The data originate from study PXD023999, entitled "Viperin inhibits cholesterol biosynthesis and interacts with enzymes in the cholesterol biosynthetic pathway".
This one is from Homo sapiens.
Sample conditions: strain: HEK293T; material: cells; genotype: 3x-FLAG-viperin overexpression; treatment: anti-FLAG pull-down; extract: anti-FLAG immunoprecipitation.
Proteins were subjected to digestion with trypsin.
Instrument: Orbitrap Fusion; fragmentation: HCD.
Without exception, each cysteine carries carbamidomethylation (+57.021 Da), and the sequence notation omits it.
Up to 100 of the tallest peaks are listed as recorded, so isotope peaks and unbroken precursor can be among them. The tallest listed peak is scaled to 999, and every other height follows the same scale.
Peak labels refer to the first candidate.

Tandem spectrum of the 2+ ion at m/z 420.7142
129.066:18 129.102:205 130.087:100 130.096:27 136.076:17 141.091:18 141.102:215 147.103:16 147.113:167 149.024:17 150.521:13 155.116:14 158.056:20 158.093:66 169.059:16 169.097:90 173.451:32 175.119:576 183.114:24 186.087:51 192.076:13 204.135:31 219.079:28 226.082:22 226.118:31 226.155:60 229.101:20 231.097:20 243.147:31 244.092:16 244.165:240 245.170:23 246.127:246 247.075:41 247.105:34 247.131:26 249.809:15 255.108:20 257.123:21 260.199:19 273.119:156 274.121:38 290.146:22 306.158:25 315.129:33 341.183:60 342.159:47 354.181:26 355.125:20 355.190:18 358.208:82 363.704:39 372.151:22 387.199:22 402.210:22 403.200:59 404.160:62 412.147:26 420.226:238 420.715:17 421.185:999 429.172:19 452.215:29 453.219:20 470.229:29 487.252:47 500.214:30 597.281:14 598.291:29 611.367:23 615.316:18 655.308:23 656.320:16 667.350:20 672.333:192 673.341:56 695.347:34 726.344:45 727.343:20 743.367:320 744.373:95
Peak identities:
147.113	y_1
244.165	y_2
358.208	y_3
487.252	y_4
615.316	y_5
672.333	y_6
743.367	y_7
169.097	b_2
226.118	b_3
354.181	b_4
129.102	y_1-H2O
130.087	y_1-NH3
226.155	y_2-H2O
341.183	y_3-NH3
470.229	y_4-NH3
598.291	y_5-NH3
655.308	y_6-NH3
726.344	y_7-NH3
141.102	a_2
420.715	precursor(2+)
129.066	internal AG
158.093	internal GQ-CO
186.087	internal GQ
226.082	internal EN-H2O
244.092	internal EN
257.123	internal AGQ
315.129	internal GQE
372.151	internal QEN
429.172	internal GQEN
245.170	y_2 isotope
673.341	y_6 isotope
727.343	y_7-NH3 isotope
744.373	y_7 isotope
Suggested sequence: PAGQENPK - 99%
Modifications: none
Formula: C35H57N11O13
Precursor mass error: +0.1 ppm
Backbone bonds with an ion: 7 of 7
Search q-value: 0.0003
Protein match: Aspartate--tRNA ligase, mitochondrial (DARS2, Q6PI48)
Species: Homo sapiens
Stretches of unproven order: none